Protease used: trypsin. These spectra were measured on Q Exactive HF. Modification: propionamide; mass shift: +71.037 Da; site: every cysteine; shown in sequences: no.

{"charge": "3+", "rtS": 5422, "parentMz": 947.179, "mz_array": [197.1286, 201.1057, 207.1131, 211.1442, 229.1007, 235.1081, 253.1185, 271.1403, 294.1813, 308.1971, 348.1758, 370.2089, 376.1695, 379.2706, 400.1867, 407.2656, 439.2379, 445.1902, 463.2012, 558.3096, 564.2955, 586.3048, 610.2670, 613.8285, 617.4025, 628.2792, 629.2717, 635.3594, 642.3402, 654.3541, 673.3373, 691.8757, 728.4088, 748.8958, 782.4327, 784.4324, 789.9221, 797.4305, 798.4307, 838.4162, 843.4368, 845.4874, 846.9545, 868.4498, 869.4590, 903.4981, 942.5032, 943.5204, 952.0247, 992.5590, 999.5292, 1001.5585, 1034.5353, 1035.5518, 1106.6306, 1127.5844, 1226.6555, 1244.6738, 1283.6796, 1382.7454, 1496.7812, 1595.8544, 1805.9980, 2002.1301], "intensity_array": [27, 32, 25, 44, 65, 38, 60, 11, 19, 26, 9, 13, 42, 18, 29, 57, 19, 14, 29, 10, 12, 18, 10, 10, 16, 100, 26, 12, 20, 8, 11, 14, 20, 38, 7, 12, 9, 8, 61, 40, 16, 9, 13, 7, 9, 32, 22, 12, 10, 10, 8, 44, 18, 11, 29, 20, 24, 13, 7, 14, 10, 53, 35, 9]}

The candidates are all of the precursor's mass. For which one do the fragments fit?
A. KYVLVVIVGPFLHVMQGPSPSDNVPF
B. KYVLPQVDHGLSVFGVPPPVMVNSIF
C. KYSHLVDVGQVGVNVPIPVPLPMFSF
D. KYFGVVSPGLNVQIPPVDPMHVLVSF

C
b and y ions matched: 0 for A, 1 for B, 28 for C and 4 for D.

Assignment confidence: 99%
Explained peaks:
m/z 197.1286: VP internal
m/z 201.1057: PM-CO internal
m/z 211.1442: PI internal
m/z 229.1007: PM internal
m/z 235.1081: y2-H2O+
m/z 253.1185: y2+
m/z 271.1403: GVN internal
m/z 294.1813: PVP internal
m/z 308.1971: PIP internal
m/z 370.2089: VGVN internal
m/z 376.1695: PMF internal
m/z 400.1867: y3+
m/z 407.2656: VPIP internal
m/z 439.2379: PLPM internal
m/z 463.2012: PMFS internal
m/z 564.2955: b10++
m/z 586.3048: PLPMF internal
m/z 610.2670: y5-H2O+
m/z 613.8285: b11++
m/z 617.4025: PIPVPL internal
m/z 628.2792: y5+
m/z 635.3594: PVPLPM internal
m/z 642.3402: b12++
m/z 673.3373: PLPMFS internal
m/z 691.8757: b13++
m/z 728.4088: b6+
m/z 748.8958: b14++
m/z 789.9221: b15-NH3++
m/z 798.4307: b15++
m/z 838.4162: y7+
m/z 843.4368: b7+
m/z 846.9545: b16++
m/z 903.4981: b17++
m/z 942.5032: b8+
m/z 943.5204: b18-NH3++
m/z 952.0247: b18++
m/z 992.5590: b19-H2O++
m/z 999.5292: b9+
m/z 1001.5585: b19++
m/z 1034.5353: y9+
m/z 1106.6306: b21++
m/z 1127.5844: b10+
m/z 1226.6555: b11+
m/z 1244.6738: y11+
m/z 1283.6796: b12+
m/z 1382.7454: b13+
m/z 1496.7812: b14+
m/z 1595.8544: b15+
m/z 1805.9980: b17+